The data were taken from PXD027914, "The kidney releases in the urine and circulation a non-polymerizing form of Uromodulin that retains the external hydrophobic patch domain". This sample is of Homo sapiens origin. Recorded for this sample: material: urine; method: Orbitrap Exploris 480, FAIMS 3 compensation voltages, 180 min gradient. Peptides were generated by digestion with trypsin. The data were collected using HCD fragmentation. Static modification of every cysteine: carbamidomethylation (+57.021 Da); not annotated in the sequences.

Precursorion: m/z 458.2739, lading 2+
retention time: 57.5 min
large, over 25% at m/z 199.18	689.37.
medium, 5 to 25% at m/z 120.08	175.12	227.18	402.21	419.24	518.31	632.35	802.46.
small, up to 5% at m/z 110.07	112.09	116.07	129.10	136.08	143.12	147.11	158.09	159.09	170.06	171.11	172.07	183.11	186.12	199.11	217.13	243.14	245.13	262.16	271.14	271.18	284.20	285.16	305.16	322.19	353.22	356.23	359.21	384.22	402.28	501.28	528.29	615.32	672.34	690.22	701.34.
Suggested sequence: LLGNVPFR (very high, 99%)
PTMs: none
Molecular formula: C43H70N12O10
Precursor mass error: -0.6 ppm
Explained intensity: 90%
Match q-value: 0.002
From protein: Protocadherin-19 (PCDH19, Q8TAB3)
Location: 388-395
Species: Homo sapiens
Measured neutral mass: 914.533 Da
Interpreted peaks: imm(R-NH3) (112.09) | imm(F) (120.08) | internal LG-CO (143.12) | y1-NH3 (158.09) | internal LG (171.11) | internal GN (172.07) | y1 (175.12) | a2 (199.18) | internal PF-CO (217.13) | b2 (227.18) | internal PF (245.13) | internal GNV (271.14) | b3 (284.20) | internal LGN (285.16) | y2-NH3 (305.16) | y2 (322.19) | internal LGNV (384.22) | y3-NH3 (402.21) | y3 (419.24) | y4-NH3 (501.28) | y4 (518.31) | y5-NH3 (615.32) | y5 (632.35) | y6-NH3 (672.34) | y6 (689.37) | y7 (802.46)